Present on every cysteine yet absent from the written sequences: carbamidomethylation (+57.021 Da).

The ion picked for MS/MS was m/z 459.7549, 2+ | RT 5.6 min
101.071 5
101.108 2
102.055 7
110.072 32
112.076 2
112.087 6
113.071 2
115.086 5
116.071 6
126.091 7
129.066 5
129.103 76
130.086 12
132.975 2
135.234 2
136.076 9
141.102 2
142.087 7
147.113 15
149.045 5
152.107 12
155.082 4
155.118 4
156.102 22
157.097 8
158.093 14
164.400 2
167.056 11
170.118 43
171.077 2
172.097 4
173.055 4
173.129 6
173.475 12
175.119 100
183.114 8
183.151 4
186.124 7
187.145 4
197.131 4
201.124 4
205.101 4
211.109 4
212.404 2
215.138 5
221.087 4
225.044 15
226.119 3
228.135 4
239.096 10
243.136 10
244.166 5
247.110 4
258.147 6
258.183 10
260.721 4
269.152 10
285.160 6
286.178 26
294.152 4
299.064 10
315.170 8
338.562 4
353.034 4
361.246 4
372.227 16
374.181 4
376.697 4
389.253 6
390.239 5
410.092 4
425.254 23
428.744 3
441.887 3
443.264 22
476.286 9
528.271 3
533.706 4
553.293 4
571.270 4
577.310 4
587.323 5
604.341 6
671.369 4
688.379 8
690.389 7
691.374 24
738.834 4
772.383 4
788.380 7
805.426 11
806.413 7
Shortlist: {"LNSQSK[hydroxyisobutyryl]R": "fairly confident, 90%"}
Modifications: hydroxyisobutyrylation on K6 | Elemental formula: C37H67N13O14 | Calculated monoisotopic mass: 917.4930 Da | Precursor error: +2.4 ppm | Explained intensity: 26% | Bond coverage: 6 of 6 | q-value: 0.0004 | Protein match: Dynactin subunit 1 (Dctn1, O08788) | Location: 1037-1043 | Species: Mus musculus | Order not fixed by the main ion series: none
Marked peaks: y1 175.119, y5 691.374, y2-NH3 372.227, y1-NH3 158.093, y6 805.426, y3 476.286, b3 315.170, y6-NH3 788.380, y4 604.341, y2 389.253, imm R-NH3 112.087, imm Q 101.071, y4-NH3 587.323, b2 228.135, b2-NH3 211.109

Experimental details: Sample origin: Mus musculus. Digested with trypsin. These are HCD spectra acquired on Q Exactive Plus.